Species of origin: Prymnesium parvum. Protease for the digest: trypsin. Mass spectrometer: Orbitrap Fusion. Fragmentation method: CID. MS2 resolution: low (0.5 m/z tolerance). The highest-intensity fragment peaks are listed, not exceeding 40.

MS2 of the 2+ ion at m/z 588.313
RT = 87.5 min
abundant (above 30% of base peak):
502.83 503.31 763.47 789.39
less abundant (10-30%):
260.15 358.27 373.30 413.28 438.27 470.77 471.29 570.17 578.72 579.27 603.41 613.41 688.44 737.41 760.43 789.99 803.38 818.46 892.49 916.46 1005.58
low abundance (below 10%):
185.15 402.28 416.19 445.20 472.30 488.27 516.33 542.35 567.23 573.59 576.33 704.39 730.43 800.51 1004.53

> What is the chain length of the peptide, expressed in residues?
Number of residues: 11.

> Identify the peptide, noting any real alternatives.
SAAWFAAINPK, secure, 99%

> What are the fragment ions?
358.27 y3 | 579.27 p-H2O 2+ | 760.43 y7 | 818.46 b8 | 613.41 y6 | 471.29 y4 | 542.35 y5 | 416.19 b4 | 800.51 b8-H2O

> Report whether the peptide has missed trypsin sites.
No, none.